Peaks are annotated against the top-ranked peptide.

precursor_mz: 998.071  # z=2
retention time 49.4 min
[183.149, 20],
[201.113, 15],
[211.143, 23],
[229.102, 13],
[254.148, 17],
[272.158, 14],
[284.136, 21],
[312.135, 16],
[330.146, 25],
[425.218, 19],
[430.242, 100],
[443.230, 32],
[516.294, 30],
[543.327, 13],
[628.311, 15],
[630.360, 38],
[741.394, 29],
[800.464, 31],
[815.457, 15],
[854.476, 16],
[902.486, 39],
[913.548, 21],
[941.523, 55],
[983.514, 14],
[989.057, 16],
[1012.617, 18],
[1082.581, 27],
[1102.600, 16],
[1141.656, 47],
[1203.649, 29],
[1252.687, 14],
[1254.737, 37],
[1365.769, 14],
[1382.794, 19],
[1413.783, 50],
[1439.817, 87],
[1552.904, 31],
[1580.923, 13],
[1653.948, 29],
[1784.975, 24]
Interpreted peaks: 430.24 (y3 +PWK) | 543.33 (y4 +L) | 630.36 (y5 +S) | 800.46 (y7 +GI) | 913.55 (y8 +L) | 1012.62 (y9 +V) | 1141.66 (y10 +E) | 1254.74 (y11 +I) | 1382.79 (y12 +Q) | 1439.82 (y13 +G) | 1552.90 (y14 +L) | 1653.95 (y15 +T) | 1784.98 (y16 +M) | 941.52 (y17 2+ +P) | 211.14 (b2 +IP) | 443.23 (b4 +MT) | 741.39 (b7 +LGQ) | 854.48 (b8 +I) | 983.51 (b9 +E) | 1082.58 (b10 +V) | 1252.69 (b12 +LG) | 1365.77 (b13 +I) | 425.22 (b4-H2O) | 183.15 (a2) | 989.06 (precursor-H2O 2+) | 254.15 (int. TLG-H2O) | 272.16 (int. TLG) | 284.14 (int. PW) | 312.14 (int. PMT-H2O) | 330.15 (int. PMT) | 628.31 (int. PMTLGQ)
Suggested sequence: IPMTLGQIEVLGISLPWK
Certainty: 0.99
Mods: none
Molecular formula: C94H155N21O24S
Calculated monoisotopic mass: 1994.1275 Da
Precursor neutral mass: 1994.127 Da
Order taken from the database: P16-K18

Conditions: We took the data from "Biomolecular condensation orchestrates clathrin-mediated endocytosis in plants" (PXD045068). Sample species: Arabidopsis thaliana. Enzyme used for proteolysis: trypsin. Analysis was carried out on Q Exactive.